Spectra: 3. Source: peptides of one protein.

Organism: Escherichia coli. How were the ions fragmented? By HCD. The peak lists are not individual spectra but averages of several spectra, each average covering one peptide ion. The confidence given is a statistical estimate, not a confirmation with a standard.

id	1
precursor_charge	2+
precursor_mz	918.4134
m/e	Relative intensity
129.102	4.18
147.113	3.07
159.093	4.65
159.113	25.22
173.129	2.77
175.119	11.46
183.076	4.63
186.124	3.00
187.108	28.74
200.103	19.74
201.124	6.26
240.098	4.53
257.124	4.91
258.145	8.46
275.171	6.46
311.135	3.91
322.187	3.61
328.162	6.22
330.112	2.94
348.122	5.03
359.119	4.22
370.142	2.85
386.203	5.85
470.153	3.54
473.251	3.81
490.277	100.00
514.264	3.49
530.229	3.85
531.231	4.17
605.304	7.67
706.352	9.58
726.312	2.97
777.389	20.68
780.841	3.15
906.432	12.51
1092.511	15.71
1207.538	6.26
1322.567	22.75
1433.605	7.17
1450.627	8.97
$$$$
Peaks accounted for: [(159.093, "immonium W"), (159.113, "a2"), (175.119, "y1"), (187.108, "b2"), (200.103, "internal AQ"), (257.124, "internal QQ"), (258.145, "b3"), (322.187, "y2"), (328.162, "internal AQQ"), (359.119, "internal QN(+0.98)D"), (386.203, "b4"), (473.251, "y4-NH3"), (490.277, "y4"), (514.264, "b5"), (605.304, "y5"), (706.352, "y6"), (726.312, "b7-H2O"), (777.389, "y7"), (780.841, "y13-H2O 2+"), (906.432, "y8"), (1092.511, "y9"), (1207.538, "y10"), (1322.567, "y11"), (1433.605, "y12-NH3"), (1450.627, "y12")]
Candidates, best first: {"SVAQQN(+0.98)DWEATDPAFR": "99%"}

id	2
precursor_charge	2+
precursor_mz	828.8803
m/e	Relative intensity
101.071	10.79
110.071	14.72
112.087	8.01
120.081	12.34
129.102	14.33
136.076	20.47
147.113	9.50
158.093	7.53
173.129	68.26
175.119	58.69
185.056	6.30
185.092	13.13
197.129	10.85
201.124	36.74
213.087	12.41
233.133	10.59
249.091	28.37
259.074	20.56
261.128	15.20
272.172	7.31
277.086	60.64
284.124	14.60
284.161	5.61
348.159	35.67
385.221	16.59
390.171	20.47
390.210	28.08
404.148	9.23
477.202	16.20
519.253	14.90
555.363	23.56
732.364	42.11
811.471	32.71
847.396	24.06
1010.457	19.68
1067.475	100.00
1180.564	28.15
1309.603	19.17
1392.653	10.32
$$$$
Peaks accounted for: [(101.071, "immonium Q"), (112.087, "immonium R-NH3"), (136.076, "immonium Y"), (158.093, "y1-NH3"), (173.129, "a2"), (175.119, "y1"), (201.124, "b2"), (249.091, "internal M(+15.99)E-CO"), (259.074, "internal M(+15.99)E-H2O"), (277.086, "internal M(+15.99)E"), (284.161, "b3-CH4SO"), (348.159, "b3"), (390.171, "internal M(+15.99)EI"), (390.210, "y3"), (477.202, "b4"), (519.253, "y4"), (732.364, "y6"), (847.396, "y7"), (1010.457, "y8"), (1067.475, "y9"), (1180.564, "y10"), (1309.603, "y11"), (1392.653, "y12-CH4SO")]
Candidates, best first: {"TVM(+15.99)EIGYDNVESQR": "99%"}

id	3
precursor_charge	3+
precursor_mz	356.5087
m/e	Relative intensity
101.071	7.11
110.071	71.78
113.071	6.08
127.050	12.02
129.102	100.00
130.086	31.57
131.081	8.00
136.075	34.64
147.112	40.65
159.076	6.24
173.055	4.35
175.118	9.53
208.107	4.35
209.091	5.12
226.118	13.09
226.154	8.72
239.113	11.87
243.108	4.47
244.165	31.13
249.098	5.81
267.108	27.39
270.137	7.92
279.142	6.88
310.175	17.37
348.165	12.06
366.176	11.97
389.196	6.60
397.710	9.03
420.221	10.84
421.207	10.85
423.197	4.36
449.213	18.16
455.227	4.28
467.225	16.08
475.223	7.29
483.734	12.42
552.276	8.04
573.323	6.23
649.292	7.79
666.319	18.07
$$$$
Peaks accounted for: [(101.071, "immonium Q"), (129.102, "y1-H2O"), (130.086, "y1-NH3"), (131.081, "a2"), (136.075, "immonium Y"), (147.112, "y1"), (159.076, "b2"), (310.175, "y2"), (389.196, "y6-NH3 2+"), (397.710, "y6 2+"), (420.221, "y3-H2O"), (421.207, "y3-NH3"), (455.227, "y7 2+"), (475.223, "y8-NH3 2+"), (483.734, "y8 2+"), (552.276, "y4"), (649.292, "y5-NH3"), (666.319, "y5")]
Candidates, best first: {"TGDKNNQYK": "99%"}

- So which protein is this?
  Maltoporin (lamB, P02943).

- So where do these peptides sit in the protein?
  SVAQQNDWEATDPAFR (92-107), TVMEIGYDNVESQR (347-360), TGDKNNQYK (361-369).

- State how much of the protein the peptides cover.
  39 of 446 residues covered (9%).